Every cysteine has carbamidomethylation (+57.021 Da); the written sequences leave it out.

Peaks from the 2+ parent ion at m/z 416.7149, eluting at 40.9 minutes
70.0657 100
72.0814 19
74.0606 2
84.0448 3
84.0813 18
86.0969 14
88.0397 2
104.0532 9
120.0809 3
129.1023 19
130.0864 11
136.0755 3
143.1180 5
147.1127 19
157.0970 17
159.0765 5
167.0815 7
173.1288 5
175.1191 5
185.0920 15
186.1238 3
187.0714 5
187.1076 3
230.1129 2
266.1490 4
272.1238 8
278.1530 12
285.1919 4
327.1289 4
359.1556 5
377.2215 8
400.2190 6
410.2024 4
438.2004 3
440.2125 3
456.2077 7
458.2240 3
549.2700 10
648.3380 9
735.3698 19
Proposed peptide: PSVGDVMK - 99%
PTMs: none
Formula: C35H61N9O12S
Mass error: -1.0 ppm
Cleavages seen: 6 of 7
Organism: Segatella baroniae
Order not fixed by the main ion series: G4-D5
Labelled peaks: {"y1+": 147.1127, "y2+": 278.1530, "y3+": 377.2215, "y5+": 549.2700, "y6+": 648.3380, "y7+": 735.3698, "b2+": 185.0920, "b5+": 456.2077, "y1-H2O+": 129.1023, "y1-NH3+": 130.0864, "b2-H2O+": 167.0815, "b3-H2O+": 266.1490, "b5-H2O+": 438.2004, "a2+": 157.0970, "internal-SV": 187.1076, "internal-VGD": 272.1238, "internal-SVGD": 359.1556, "immonium P": 70.0657, "immonium V": 72.0814, "immonium K-NH3": 84.0813, "immonium D": 88.0397, "immonium M": 104.0532}

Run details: Sample source (organism): Segatella baroniae B14. Experimental condition: strain: B14; material: cells; medium: M2-B. Protease for the digest: trypsin. MS/MS on Q Exactive HF, fragmentation by HCD.